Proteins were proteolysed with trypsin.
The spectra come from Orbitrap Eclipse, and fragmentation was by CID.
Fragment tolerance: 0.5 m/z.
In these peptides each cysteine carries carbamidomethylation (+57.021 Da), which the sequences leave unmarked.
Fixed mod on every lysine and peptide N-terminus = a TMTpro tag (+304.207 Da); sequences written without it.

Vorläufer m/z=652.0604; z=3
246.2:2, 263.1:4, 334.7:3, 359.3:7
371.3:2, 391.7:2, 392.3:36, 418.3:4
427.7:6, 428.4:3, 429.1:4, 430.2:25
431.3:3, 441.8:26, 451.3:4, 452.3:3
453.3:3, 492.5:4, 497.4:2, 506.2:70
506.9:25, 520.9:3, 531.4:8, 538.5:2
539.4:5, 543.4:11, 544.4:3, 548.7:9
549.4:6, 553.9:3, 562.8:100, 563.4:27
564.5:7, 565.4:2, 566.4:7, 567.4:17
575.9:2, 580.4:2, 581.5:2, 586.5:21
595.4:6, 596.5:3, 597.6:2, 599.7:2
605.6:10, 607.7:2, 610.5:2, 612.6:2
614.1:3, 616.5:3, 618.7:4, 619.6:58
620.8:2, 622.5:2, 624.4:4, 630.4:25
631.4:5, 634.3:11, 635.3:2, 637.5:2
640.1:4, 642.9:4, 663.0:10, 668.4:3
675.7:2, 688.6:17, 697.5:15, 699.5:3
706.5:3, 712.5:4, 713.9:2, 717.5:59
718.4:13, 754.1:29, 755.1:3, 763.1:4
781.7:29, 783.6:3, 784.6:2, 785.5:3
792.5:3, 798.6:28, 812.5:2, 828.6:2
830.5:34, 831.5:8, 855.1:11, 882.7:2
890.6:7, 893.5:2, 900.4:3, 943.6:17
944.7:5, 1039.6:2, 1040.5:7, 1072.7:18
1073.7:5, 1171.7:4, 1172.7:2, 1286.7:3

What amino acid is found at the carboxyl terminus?
The residue is arginine (R).

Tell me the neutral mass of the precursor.
Mass (neutral) 1953.159 Da, computed as (m/z − 1.00728) × 3.

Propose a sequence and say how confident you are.
ILHDVELLSSLALAR
Confidence: confident

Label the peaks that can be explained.
b7++ (562.8), b6++ (506.2), y7 (717.5), b8++ (619.6), b4++ (392.3), y8 (830.5), b11-H2O++ (754.1), b12++ (798.6), b5++ (441.8), y4 (430.2), y6 (630.4), y11++ (586.5), y10 (1072.7), y9 (943.6), b10-H2O++ (697.5), y7 iso1 (718.4), y5 (543.4), b13++ (855.1), b9++ (663.0), y8 iso1 (831.5), b2 (531.4), b14++ (890.6), y6 iso1 (631.4), y10 iso1 (1073.7), y9 iso1 (944.7), y13++ (712.5), b1 (418.3), y11 (1171.7), b11++ (763.1), b3 (668.4), b10++ (706.5), b4 (783.6), y4 iso1 (431.3), y12 (1286.7), y5 iso1 (544.4), y2 (246.2), y11 iso1 (1172.7)

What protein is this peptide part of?
Alpha-mannosidase 2C1 (MAN2C1, Q9NTJ4), residues 539 to 553.

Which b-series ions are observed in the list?
b1, b2, b3, b4, b5, b6, b7, b8, b9, b10, b11, b12, b13 and b14.

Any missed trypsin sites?
There are none.

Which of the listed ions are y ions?
y2, y4, y5, y6, y7, y8, y9, y10, y11, y12 and y13.